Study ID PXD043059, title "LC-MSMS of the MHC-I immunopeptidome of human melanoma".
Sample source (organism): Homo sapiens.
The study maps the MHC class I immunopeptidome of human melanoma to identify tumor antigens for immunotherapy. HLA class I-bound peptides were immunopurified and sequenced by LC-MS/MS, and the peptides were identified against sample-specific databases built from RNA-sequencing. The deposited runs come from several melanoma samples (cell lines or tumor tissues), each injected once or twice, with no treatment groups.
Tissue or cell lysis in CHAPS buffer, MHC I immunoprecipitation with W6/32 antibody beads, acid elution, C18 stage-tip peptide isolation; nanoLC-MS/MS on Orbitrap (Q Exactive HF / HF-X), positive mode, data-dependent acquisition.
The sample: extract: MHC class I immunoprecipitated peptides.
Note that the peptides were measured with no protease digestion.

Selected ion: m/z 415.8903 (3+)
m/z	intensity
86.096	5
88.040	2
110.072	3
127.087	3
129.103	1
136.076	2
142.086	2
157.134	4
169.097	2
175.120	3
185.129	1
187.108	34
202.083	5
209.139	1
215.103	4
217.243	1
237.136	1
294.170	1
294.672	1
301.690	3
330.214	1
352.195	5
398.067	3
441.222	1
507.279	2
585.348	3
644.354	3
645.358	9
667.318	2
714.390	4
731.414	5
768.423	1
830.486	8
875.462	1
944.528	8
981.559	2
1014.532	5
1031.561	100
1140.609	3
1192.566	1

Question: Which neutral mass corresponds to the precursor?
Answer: With 1.00728 as the proton mass, (m/z − 1.00728) × 3 = 1244.649 Da.

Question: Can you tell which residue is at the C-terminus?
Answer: Arginine, symbol R.

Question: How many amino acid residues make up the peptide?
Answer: 11 amino acid residues.

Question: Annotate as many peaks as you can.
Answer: 86.096 imm L/I, 88.040 a1, 157.134 AI-CO internal, 175.120 y1, 185.129 AI internal, 187.108 a2, 202.083 SN internal, 215.103 b2, 301.690 y5²⁺, 507.279 y9-H2O²⁺, 585.348 y5-NH3, 714.390 y6-NH3, 731.414 y6, 830.486 y7, 944.528 y8, 1014.532 y9-NH3, 1031.561 y9

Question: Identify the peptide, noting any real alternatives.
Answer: DVSNVEAIRSR
Reliability: 0.99